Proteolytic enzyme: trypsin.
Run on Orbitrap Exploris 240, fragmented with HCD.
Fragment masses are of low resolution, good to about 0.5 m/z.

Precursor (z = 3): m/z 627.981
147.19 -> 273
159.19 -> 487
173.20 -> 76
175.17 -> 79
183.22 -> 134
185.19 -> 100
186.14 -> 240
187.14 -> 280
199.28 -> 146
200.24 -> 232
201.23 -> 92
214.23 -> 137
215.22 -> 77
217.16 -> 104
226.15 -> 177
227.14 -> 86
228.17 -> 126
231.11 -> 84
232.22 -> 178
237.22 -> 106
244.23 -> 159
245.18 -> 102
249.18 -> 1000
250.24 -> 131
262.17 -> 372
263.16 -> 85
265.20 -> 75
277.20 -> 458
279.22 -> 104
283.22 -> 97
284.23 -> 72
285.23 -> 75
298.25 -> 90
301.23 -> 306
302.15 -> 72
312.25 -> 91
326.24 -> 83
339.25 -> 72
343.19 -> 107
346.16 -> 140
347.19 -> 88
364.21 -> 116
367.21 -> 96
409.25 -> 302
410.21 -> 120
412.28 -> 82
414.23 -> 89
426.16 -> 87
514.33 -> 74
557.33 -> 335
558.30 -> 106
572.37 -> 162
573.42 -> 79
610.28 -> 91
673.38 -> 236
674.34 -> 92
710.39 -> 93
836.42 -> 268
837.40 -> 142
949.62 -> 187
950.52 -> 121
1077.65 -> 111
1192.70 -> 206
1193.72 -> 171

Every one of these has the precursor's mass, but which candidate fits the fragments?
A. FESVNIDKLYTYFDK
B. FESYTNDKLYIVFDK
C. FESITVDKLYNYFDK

A

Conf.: confident, 99%
Assigned peaks:
m/z 147.19: y1
m/z 244.23: y2-H2O
m/z 249.18: a2
m/z 262.17: y2
m/z 277.20: b2
m/z 346.16: b3-H2O
m/z 364.21: b3
m/z 409.25: y3
m/z 572.37: y4
m/z 573.42: y4 M+1
m/z 673.38: y5
m/z 674.34: y5 M+1
m/z 710.39: y11(2+)
m/z 836.42: y6
m/z 837.40: y6 M+1
m/z 949.62: y7
m/z 950.52: y7 M+1
m/z 1077.65: y8
m/z 1192.70: y9
m/z 1193.72: y9 M+1